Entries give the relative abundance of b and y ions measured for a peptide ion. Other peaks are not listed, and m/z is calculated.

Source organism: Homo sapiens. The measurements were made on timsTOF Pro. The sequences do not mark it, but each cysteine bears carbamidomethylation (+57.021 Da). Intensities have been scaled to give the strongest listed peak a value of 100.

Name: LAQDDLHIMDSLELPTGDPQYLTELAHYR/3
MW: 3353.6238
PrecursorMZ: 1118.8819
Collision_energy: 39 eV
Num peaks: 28
338.1823 89 y2
428.2140 37 b4
475.2412 73 y3
543.2409 14 b5
546.2783 59 y4
620.2874 100 b11++
656.3250 80 b6
659.3624 35 y5
695.8593 58 y11++
741.3506 15 b13++
788.4050 14 y6
797.8927 31 b14++
846.4191 63 b15++
880.9338 66 y15++
889.4526 68 y7
906.4680 48 b8
937.4758 58 y16++
982.9671 52 b18++
1002.5367 61 y8
1037.5084 14 b9
1102.0552 15 y19++
1152.5354 70 b10
1159.5686 89 y20++
1177.0544 35 b21++
1225.0889 37 y21++
1281.6309 61 y22++
1390.7114 18 y11
1481.6941 34 b13

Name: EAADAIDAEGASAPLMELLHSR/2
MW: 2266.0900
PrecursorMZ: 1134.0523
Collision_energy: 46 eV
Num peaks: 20
262.1510 27 y2
387.1510 61 b4
458.1881 46 b5
512.2939 28 y4
571.2722 100 b6
625.3780 14 y5
686.2991 70 b7
754.4206 29 y6
757.3363 43 b8
886.3788 85 b9
943.4003 56 b10
1014.4374 48 b11
1095.5979 51 y9
1101.4695 43 b12
1166.6350 16 y10
1253.6671 34 y11
1324.7042 68 y12
1381.7256 67 y13
1510.7682 15 y14
1581.8053 13 y15

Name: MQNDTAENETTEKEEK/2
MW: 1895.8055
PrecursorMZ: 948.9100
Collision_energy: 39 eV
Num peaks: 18
260.1064 72 b2
276.1554 48 y2
374.1493 40 b3
405.1980 100 y3
489.1762 59 b4
533.2930 59 y4
590.2239 66 b5
661.2610 59 b6
662.3356 34 y5
763.3832 15 y6
790.3036 49 b7
864.4309 30 y7
993.4735 94 y8
1107.5165 67 y9
1307.5962 43 y11
1408.6438 13 y12
1492.6221 46 b13
1637.7136 16 y14

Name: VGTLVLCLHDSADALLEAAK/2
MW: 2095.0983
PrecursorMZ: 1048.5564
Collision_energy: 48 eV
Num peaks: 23
218.1499 29 y2
258.1448 46 b3
289.1870 86 y3
371.2289 86 b4
418.2296 86 y4
470.2973 66 b5
531.3137 71 y5
583.3813 13 b6
644.3978 13 y6
715.4349 51 y7
743.4120 92 b7
830.4618 13 y8
901.4989 67 y9
988.5309 61 y10
993.5550 16 b9
1103.5579 13 y11
1108.5819 100 b10
1195.6140 45 b11
1240.6168 41 y12
1353.7009 62 y13
1381.6780 75 b13
1452.7151 13 b14
1513.7316 30 y14

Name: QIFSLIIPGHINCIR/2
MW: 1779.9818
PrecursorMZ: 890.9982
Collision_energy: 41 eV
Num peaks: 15
242.1499 34 b2
389.2183 12 b3
448.2337 31 y3
476.2504 22 b4
562.2766 10 y4
589.3344 34 b5
675.3607 25 y5
702.4185 53 b6
812.4196 30 y6
815.5026 25 b7
869.4410 14 y7
966.4938 100 y8
1079.5779 28 y9
1192.6619 21 y10
1305.7460 17 y11

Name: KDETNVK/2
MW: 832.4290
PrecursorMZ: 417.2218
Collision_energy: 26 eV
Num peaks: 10
244.1292 63 b2
246.1812 24 y2
360.2242 32 y3
373.1718 32 b3
461.2718 100 y4
474.2195 30 b4
588.2624 48 b5
590.3144 30 y5
687.3308 18 b6
705.3414 63 y6

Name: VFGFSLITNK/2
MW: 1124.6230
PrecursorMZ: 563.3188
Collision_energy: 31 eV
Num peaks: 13
247.1441 45 b2
261.1557 11 y2
304.1656 100 b3
362.2034 42 y3
475.2875 48 y4
538.2660 26 b5
588.3715 51 y5
651.3501 55 b6
675.4036 94 y6
822.4720 42 y7
865.4818 58 b8
879.4935 26 y8
1026.5619 53 y9